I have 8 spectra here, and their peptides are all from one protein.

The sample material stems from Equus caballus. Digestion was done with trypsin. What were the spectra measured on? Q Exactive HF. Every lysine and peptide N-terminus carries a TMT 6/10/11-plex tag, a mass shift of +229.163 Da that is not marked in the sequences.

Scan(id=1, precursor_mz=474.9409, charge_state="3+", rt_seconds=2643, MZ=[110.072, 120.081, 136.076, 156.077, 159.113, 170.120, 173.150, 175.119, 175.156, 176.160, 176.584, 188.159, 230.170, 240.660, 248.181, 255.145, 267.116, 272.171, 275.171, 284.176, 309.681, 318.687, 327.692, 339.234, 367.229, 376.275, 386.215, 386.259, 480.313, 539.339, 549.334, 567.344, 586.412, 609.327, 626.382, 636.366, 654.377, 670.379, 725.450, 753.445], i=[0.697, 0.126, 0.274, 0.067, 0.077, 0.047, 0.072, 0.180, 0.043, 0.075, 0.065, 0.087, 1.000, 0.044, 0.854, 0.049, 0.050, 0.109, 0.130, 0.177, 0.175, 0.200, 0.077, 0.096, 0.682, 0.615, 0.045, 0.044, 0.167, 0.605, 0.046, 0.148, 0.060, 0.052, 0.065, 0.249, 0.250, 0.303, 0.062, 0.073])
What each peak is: immonium H at 110.072, immonium Y at 136.076, whole tag at 230.170, b2²⁺ at 240.660, b3-H2O²⁺ at 275.171, b3²⁺ at 284.176, b4-H2O²⁺ at 318.687, b4²⁺ at 327.692, a1 at 339.234, b1 at 367.229, y1 at 376.275, b2 at 480.313, y2 at 539.339, b3-H2O at 549.334, b3 at 567.344, a4 at 626.382, b4-H2O at 636.366, b4 at 654.377, y3 at 670.379, a5 at 725.450, b5 at 753.445
Top candidate: HISSVMYK
Est. probability: 0.99
Runners-up: -

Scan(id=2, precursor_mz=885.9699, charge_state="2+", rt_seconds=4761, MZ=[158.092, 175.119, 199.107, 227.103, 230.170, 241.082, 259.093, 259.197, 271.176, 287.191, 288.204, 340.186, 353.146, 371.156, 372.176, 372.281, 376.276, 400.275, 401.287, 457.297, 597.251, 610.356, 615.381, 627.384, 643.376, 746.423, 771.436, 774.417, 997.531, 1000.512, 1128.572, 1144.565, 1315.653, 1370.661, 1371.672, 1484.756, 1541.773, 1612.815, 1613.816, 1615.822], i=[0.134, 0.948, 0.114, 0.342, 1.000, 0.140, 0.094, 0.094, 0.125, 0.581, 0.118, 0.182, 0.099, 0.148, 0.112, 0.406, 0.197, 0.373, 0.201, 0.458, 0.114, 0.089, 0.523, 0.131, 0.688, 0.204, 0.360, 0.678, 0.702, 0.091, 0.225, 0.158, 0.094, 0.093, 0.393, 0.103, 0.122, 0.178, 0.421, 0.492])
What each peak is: y1-NH3 at 158.092, y1 at 175.119, internal-PE-CO at 199.107, internal-PE at 227.103, whole tag at 230.170, a1 at 259.197, y2-NH3 at 271.176, b1 at 287.191, y2 at 288.204, internal-PEI at 340.186, internal-PEGS at 371.156, a2 at 372.281, b2 at 400.275, y3 at 401.287, b3 at 457.297, internal-PEGSPE at 597.251, y5-NH3 at 610.356, a4 at 615.381, y5 at 627.384, b4 at 643.376, a5 at 746.423, y7 at 771.436, b5 at 774.417, y9 at 997.531, b7 at 1000.512, y10 at 1128.572, b9 at 1144.565, b11 at 1370.661, y12 at 1371.672, y13 at 1484.756
Top candidate: GIGWMPEGSPEILR
Est. probability: 0.99
Runners-up: -

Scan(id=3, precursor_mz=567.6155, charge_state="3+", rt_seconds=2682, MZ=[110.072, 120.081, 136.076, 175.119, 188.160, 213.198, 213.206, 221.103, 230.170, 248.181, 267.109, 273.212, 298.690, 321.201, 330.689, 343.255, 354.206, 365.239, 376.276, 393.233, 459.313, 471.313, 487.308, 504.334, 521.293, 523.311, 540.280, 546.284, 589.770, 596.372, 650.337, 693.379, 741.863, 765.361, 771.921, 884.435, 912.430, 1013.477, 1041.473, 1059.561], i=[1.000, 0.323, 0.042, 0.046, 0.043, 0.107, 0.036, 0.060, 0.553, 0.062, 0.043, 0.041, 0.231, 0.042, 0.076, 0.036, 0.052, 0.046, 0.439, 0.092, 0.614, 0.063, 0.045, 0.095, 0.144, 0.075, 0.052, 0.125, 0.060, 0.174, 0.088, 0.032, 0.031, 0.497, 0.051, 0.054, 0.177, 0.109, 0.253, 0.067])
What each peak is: immonium H at 110.072, immonium F at 120.081, immonium Y at 136.076, whole tag at 230.170, internal-EH at 267.109, y3-CH4SO²⁺ at 298.690, y3²⁺ at 330.689, a1 at 365.239, y1 at 376.276, b1 at 393.233, y2-CH4SO at 459.313, b2 at 521.293, y2 at 523.311, parent-CH4SO³⁺ at 546.284, b7²⁺ at 589.770, y3-CH4SO at 596.372, b3 at 650.337, b4 at 765.361, a5 at 884.435, b5 at 912.430, a6 at 1013.477, b6 at 1041.473
Top candidate: YQEDFEHM(ox)K
Est. probability: 0.99
Runners-up: -

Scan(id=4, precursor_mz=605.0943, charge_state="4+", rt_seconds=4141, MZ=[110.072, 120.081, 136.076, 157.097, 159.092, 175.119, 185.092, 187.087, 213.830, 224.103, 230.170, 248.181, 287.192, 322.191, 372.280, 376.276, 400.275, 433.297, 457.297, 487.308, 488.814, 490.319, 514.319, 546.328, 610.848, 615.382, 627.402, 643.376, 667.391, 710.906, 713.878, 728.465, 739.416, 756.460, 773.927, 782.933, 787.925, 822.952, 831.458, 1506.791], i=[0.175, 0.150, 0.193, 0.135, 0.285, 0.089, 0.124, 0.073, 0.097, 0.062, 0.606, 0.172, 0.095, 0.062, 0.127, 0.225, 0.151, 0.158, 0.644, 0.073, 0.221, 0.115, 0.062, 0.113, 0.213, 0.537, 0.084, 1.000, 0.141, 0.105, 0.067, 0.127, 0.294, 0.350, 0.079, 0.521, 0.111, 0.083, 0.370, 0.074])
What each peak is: internal-PS-CO at 157.097, immonium W at 159.092, internal-PS at 185.092, whole tag at 230.170, b1 at 287.192, a2 at 372.280, y1 at 376.276, b2 at 400.275, b3 at 457.297, internal-EK at 487.308, y4²⁺ at 488.814, y2 at 490.319, y5²⁺ at 546.328, y6²⁺ at 610.848, a4 at 615.382, b4 at 643.376, y7²⁺ at 667.391, y8²⁺ at 710.906, a5 at 728.465, y9²⁺ at 739.416, b5 at 756.460, y10-H2O²⁺ at 773.927, y10²⁺ at 782.933, y11-NH3²⁺ at 822.952, y11²⁺ at 831.458
Top candidate: GIGWLPSGSLEDEKNK
Est. probability: 0.99
Runners-up: -

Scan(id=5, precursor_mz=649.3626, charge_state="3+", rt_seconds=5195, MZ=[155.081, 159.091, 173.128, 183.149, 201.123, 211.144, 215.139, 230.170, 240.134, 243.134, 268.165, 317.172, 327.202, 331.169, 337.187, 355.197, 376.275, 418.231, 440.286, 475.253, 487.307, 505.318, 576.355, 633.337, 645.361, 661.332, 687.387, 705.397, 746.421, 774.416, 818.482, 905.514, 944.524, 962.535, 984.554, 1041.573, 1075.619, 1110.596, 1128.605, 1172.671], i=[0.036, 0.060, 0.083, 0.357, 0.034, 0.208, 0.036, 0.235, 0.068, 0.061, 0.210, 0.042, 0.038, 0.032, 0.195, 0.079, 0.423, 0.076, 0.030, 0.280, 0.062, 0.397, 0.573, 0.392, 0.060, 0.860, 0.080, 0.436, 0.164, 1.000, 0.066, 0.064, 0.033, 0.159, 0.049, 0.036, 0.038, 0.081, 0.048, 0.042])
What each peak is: immonium W at 159.091, internal-SL-CO at 173.128, internal-LP-CO at 183.149, internal-SL at 201.123, internal-LP at 211.144, internal-LE-CO at 215.139, whole tag at 230.170, internal-LE at 243.134, internal-PLG at 268.165, internal-PLGS at 355.197, y1 at 376.275, b2 at 418.231, b3 at 475.253, y2-H2O at 487.307, y2 at 505.318, y3 at 576.355, a4 at 633.337, b4 at 661.332, y4-H2O at 687.387, y4 at 705.397, a5 at 746.421, b5 at 774.416, y5 at 818.482, y6 at 905.514, y7-H2O at 944.524, y7 at 962.535, b7 at 984.554, b8 at 1041.573, y8 at 1075.619, b9-H2O at 1110.596, b9 at 1128.605, y9 at 1172.671
Top candidate: GMGWLPLGSLEAEK
Est. probability: 0.99
Runners-up: -

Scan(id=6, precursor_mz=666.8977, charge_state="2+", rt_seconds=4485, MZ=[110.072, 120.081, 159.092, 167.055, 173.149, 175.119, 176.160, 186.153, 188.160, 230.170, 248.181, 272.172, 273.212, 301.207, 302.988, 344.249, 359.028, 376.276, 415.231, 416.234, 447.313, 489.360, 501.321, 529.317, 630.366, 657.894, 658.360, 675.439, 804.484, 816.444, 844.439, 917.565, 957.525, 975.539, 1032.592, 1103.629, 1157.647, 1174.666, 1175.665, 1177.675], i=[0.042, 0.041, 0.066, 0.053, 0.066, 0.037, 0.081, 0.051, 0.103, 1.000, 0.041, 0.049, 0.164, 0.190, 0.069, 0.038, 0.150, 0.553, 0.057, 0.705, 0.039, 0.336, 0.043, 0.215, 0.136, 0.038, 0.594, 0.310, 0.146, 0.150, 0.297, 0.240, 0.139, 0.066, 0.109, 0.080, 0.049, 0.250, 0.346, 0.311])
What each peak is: immonium W at 159.092, whole tag at 230.170, a1 at 273.212, b1 at 301.207, y1 at 376.276, b2 at 416.234, y2 at 489.360, a3 at 501.321, b3 at 529.317, a4 at 630.366, parent-H2O²⁺ at 657.894, b4 at 658.360, y3 at 675.439, y4 at 804.484, a5 at 816.444, b5 at 844.439, y5 at 917.565, b6 at 957.525, y6 at 1032.592
Top candidate: ADLEWLK
Est. probability: 0.99
Runners-up: -

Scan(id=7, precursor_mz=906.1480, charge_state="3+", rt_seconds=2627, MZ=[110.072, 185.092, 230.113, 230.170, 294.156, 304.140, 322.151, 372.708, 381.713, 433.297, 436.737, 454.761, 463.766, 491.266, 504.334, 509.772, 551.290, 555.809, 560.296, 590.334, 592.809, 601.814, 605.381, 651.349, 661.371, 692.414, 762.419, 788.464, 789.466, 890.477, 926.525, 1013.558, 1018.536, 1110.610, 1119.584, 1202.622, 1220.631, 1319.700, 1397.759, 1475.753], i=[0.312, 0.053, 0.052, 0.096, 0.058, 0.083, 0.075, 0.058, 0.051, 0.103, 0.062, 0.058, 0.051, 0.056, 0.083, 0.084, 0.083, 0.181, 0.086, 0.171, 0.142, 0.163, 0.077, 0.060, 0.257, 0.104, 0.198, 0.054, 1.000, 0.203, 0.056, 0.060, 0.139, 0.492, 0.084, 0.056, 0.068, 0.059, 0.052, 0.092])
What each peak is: immonium H at 110.072, internal-PS at 185.092, internal-TQ at 230.113, whole tag at 230.170, internal-PSH-H2O at 304.140, internal-PSH at 322.151, y2 at 433.297, y7-H2O²⁺ at 454.761, y7²⁺ at 463.766, b3 at 491.266, y3 at 504.334, y9²⁺ at 555.809, b4 at 590.334, y4 at 605.381, b5 at 661.371, y5 at 692.414, b6 at 762.419, y6 at 789.466, b7 at 890.477, y7 at 926.525, y8 at 1013.558, b8 at 1018.536, y9 at 1110.610, b9 at 1119.584, b10-H2O at 1202.622, b10 at 1220.631, b11 at 1319.700, y12 at 1397.759, b13-H2O at 1475.753
Top candidate: SSSVATQQTTVSSIPSHPSTAGK
Est. probability: 0.99
Runners-up: -

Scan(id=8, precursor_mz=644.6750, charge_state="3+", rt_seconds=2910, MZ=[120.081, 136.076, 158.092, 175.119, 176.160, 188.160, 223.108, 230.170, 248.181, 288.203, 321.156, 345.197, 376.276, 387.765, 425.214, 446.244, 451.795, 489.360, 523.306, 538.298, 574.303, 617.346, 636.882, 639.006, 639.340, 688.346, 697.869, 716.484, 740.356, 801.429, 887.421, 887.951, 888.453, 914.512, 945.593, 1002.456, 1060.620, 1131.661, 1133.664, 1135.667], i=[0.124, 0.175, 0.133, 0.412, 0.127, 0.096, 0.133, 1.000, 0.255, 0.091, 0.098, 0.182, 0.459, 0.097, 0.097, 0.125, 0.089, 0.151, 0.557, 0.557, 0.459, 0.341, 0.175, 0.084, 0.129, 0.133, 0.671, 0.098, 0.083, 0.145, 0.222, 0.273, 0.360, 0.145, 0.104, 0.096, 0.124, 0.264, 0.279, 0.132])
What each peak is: immonium F at 120.081, immonium Y at 136.076, y1-NH3 at 158.092, y1 at 175.119, whole tag at 230.170, y2-NH3 at 321.156, y3 at 425.214, b5²⁺ at 523.306, y4 at 538.298, parent-NH3³⁺ at 639.006, parent-NH3³⁺ M+1 at 639.340, b8²⁺ at 697.869, y6 at 740.356, y7 at 887.421, y8 at 1002.456
Top candidate: KNTQDFSDISYR
Est. probability: 0.99
Runners-up: -

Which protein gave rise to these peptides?
Nebulin (NEB, F6U1P4).